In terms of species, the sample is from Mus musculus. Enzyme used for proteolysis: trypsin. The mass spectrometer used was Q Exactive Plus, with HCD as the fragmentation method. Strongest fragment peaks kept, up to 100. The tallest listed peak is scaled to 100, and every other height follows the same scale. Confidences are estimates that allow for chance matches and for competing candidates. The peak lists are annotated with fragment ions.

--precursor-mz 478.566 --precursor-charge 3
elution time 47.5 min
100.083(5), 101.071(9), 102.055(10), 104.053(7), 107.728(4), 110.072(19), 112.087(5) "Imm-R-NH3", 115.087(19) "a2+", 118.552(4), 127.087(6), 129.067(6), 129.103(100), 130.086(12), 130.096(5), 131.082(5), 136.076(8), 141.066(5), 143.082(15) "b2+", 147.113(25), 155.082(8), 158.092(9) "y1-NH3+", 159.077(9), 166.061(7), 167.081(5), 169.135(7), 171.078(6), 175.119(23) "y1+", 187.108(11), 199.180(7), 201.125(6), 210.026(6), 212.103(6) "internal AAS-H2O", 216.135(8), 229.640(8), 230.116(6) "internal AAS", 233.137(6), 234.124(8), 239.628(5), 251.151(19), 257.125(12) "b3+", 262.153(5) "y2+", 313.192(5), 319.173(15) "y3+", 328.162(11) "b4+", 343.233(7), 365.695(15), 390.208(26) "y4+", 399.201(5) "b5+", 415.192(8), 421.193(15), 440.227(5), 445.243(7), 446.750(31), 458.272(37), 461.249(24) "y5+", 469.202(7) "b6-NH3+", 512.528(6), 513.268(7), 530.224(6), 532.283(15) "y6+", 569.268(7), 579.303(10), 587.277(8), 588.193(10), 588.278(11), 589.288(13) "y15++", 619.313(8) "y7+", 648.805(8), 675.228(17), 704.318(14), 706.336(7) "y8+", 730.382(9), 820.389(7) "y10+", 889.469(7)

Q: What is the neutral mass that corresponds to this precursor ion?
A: 1432.676 Da. Working: subtract the proton mass 1.00728 from the m/z, then multiply by 3.

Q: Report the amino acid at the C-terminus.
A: Arginine (R)

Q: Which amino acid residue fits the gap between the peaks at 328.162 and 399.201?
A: The difference is 71.039, which corresponds to alanine (A), residue mass 71.037.

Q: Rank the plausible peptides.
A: AANAASGAGGSSAAAGSR
Confidence: 99%

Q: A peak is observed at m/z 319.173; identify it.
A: The peak at m/z 319.173 is y3+: the last 3 residues (GSR), charge 1+.